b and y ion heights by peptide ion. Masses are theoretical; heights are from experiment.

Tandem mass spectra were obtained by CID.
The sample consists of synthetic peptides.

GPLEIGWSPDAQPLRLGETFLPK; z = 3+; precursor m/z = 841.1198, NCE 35
> 397.208	4 b4
> 510.292	5 b5
> 567.314	4 b6
> 605.366	1 y5
> 635.880	4 y11(2+)
> 735.427	15 y13(2+)
> 753.393	5 b7
> 791.430	1 y7
> 792.941	1 y14(2+)
> 809.423	1 b15(2+)
> 884.983	43 y16(2+)
> 978.023	35 y17(2+)
> 1006.534	100 y18(2+)
> 1009.521	1 b19(2+)
> 1052.505	2 b10
> 1063.076	39 y19(2+)
> 1127.597	14 y20(2+)
> 1139.597	3 b21(2+)
> 1184.139	3 y21(2+)

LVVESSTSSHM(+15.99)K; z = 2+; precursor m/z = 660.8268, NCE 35
> 213.160	13 b2
> 294.148	10 y2
> 312.228	7 b3
> 431.207	7 y3
> 441.271	15 b4
> 505.216	9 y9(2+)
> 518.239	10 y4
> 528.303	4 b5
> 554.751	100 y10(2+)
> 587.774	3 b11(2+)
> 604.285	6 y11(2+)
> 605.271	17 y5
> 615.335	3 b6
> 706.319	15 y6
> 716.383	2 b7
> 793.351	22 y7
> 803.415	2 b8
> 880.383	47 y8
> 1009.425	35 y9
> 1027.505	10 b10
> 1108.494	31 y10
> 1174.541	4 b11

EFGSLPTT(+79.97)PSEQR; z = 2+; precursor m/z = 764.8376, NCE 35
> 277.118	2 b2
> 303.178	3 y2
> 334.140	1 b3
> 421.172	2 b4
> 432.220	2 y3
> 449.687	2 y7(2+)
> 498.213	33 y8(2+)
> 519.252	3 y4
> 534.256	13 b5
> 554.755	8 y9(2+)
> 616.305	22 y5
> 626.782	7 y11(2+)
> 631.309	3 b6
> 700.316	6 y12(2+)
> 732.356	12 b7
> 797.319	8 y6
> 898.367	3 y7
> 995.419	100 y8
> 1010.423	1 b9
> 1097.455	1 b10
> 1108.503	5 y9
> 1226.498	1 b11
> 1252.557	1 y11
> 1354.556	1 b12

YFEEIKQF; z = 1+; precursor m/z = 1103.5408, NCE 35
> 311.139	2 b2
> 422.240	10 y3
> 440.182	6 b3
> 535.324	11 y4
> 569.224	23 b4
> 664.366	8 y5
> 682.308	28 b5
> 793.409	4 y6
> 810.403	12 b6
> 938.462	100 b7
> 940.477	1 y7

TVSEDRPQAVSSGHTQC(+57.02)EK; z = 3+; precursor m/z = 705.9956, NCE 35
> 401.679	2 y6(2+)
> 430.190	1 y7(2+)
> 436.186	1 y3
> 473.706	2 y8(2+)
> 492.741	3 b9(2+)
> 517.222	4 y9(2+)
> 564.245	2 y4
> 566.756	1 y10(2+)
> 585.791	1 b11(2+)
> 602.275	2 y11(2+)
> 657.818	2 b13(2+)
> 665.292	5 y5
> 666.304	3 y12(2+)
> 688.326	8 b6
> 726.347	3 b14(2+)
> 776.871	2 b15(2+)
> 785.379	2 b7
> 792.881	7 y14(2+)
> 802.351	4 y6
> 840.900	2 b16(2+)
> 850.394	7 y15(2+)
> 859.373	3 y7
> 914.916	4 y16(2+)
> 920.916	2 b17(2+)
> 946.405	4 y8
> 958.432	100 y17(2+)
> 984.474	3 b9
> 985.437	7 b18(2+)
> 1007.966	1 y18(2+)
> 1033.437	9 y9
> 1083.543	3 b10
> 1170.575	1 b11
> 1314.628	2 b13

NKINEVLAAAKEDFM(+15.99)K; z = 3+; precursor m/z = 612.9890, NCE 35
> 243.145	3 b2
> 294.148	3 y2
> 300.161	2 b5(2+)
> 343.147	6 y5(2+)
> 349.695	1 b6(2+)
> 356.229	14 b3
> 406.237	4 b7(2+)
> 407.194	4 y6(2+)
> 441.217	22 y3
> 441.756	7 b8(2+)
> 442.713	8 y7(2+)
> 470.272	7 b4
> 477.274	4 b9(2+)
> 478.231	7 y8(2+)
> 513.750	12 y9(2+)
> 556.244	15 y4
> 570.292	16 y10(2+)
> 576.840	3 b11(2+)
> 599.315	13 b5
> 619.826	5 y11(2+)
> 641.362	7 b12(2+)
> 684.347	11 y12(2+)
> 685.286	22 y5
> 698.383	32 b6
> 698.875	17 b13(2+)
> 741.369	100 y13(2+)
> 772.409	10 b14(2+)
> 797.911	16 y14(2+)
> 811.467	11 b7
> 813.381	17 y6
> 845.927	8 b15(2+)
> 861.958	29 y15(2+)
> 882.504	7 b8
> 884.418	11 y7
> 953.541	5 b9
> 955.455	8 y8
> 1024.579	8 b10
> 1026.492	8 y9
> 1139.577	3 y10

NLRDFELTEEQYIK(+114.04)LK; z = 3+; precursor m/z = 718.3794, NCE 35
> 228.134	1 b2
> 260.197	12 y2
> 308.213	1 y4(2+)
> 384.235	6 b3
> 388.190	3 b6(2+)
> 389.745	4 y5(2+)
> 444.732	9 b7(2+)
> 453.774	4 y6(2+)
> 495.256	15 b8(2+)
> 499.262	4 b4
> 502.335	72 y3
> 518.295	6 y7(2+)
> 559.777	12 b9(2+)
> 582.817	7 y8(2+)
> 615.419	100 y4
> 624.299	23 b10(2+)
> 633.340	24 y9(2+)
> 646.331	10 b5
> 688.328	29 b11(2+)
> 689.882	16 y10(2+)
> 754.404	1 y11(2+)
> 769.860	34 b12(2+)
> 775.373	40 b6
> 778.482	88 y5
> 826.402	10 b13(2+)
> 827.938	3 y12(2+)
> 885.451	2 y13(2+)
> 888.457	63 b7
> 906.541	45 y6
> 947.471	30 b14(2+)
> 963.502	3 y14(2+)
> 989.505	29 b8
> 1004.013	13 b15(2+)
> 1020.044	4 y15(2+)
> 1035.583	28 y7
> 1118.548	26 b9
> 1164.626	11 y8
> 1247.590	12 b10
> 1265.674	5 y9
> 1375.649	8 b11
> 1538.712	4 b12
> 1651.796	7 b13

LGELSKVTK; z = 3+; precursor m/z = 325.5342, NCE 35
> 147.113	1 y1
> 171.113	3 b2
> 248.160	1 y2
> 281.682	1 y5(2+)
> 300.155	1 b3
> 338.224	4 y6(2+)
> 347.229	2 y3
> 402.745	9 y7(2+)
> 413.239	1 b4
> 431.256	100 y8(2+)
> 562.356	1 y5

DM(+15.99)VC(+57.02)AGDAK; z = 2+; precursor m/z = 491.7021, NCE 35
> 147.113	2 y1
> 218.150	13 y2
> 231.121	1 y5(2+)
> 263.070	49 b2
> 333.177	7 y3
> 360.671	4 y7(2+)
> 362.138	33 b3
> 390.198	18 y4
> 434.189	9 y8(2+)
> 461.235	29 y5
> 522.169	6 b4
> 593.206	10 b5
> 621.266	89 y6
> 650.227	2 b6
> 720.334	100 y7
> 765.254	16 b7
> 836.291	11 b8

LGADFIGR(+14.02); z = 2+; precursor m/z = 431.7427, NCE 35
> 171.113	59 b2
> 189.135	11 y1
> 242.150	28 b3
> 246.156	67 y2
> 253.658	2 y4(2+)
> 311.171	3 y5(2+)
> 346.690	16 y6(2+)
> 357.177	72 b4
> 359.240	85 y3
> 375.201	9 y7(2+)
> 504.245	43 b5
> 506.309	100 y4
> 617.329	29 b6
> 621.336	91 y5
> 674.351	4 b7
> 692.373	96 y6
> 749.394	90 y7

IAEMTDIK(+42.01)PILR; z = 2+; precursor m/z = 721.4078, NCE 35
> 288.203	3 y2
> 314.171	8 b3
> 401.287	2 y3
> 445.212	6 b4
> 498.340	100 y4
> 499.306	8 y8(2+)
> 546.259	6 b5
> 564.826	3 y9(2+)
> 577.810	1 b10(2+)
> 629.347	10 y10(2+)
> 634.352	12 b11(2+)
> 661.286	16 b6
> 664.866	3 y11(2+)
> 668.445	68 y5
> 774.370	31 b7
> 781.529	20 y6
> 896.556	31 y7
> 944.476	59 b8
> 997.604	26 y8
> 1041.529	1 b9
> 1128.645	11 y9
> 1154.613	4 b10
> 1257.687	4 y10
> 1267.697	10 b11

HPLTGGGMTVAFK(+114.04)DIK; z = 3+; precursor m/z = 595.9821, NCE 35
> 225.129	1 b4(2+)
> 235.119	8 b2
> 260.197	30 y2
> 282.150	1 b6(2+)
> 348.203	1 b3
> 375.224	11 y3
> 376.181	3 b8(2+)
> 382.719	7 y5(2+)
> 418.237	27 y6(2+)
> 426.705	15 b9(2+)
> 449.251	6 b4
> 467.771	36 y7(2+)
> 476.239	15 b10(2+)
> 506.272	4 b5
> 511.758	27 b11(2+)
> 518.295	11 y8(2+)
> 563.294	4 b6
> 583.816	41 y9(2+)
> 585.292	7 b12(2+)
> 612.326	1 y10(2+)
> 617.362	20 y4
> 620.315	8 b7
> 640.837	2 y11(2+)
> 669.348	2 y12(2+)
> 706.361	10 b13(2+)
> 719.872	4 y13(2+)
> 751.356	16 b8
> 763.875	41 b14(2+)
> 764.430	100 y5
> 776.414	18 y14(2+)
> 820.417	15 b15(2+)
> 824.940	16 y15(2+)
> 835.467	68 y6
> 852.403	19 b9
> 934.536	15 y7
> 951.472	11 b10
> 1022.509	10 b11
> 1035.583	3 y8
> 1169.577	4 b12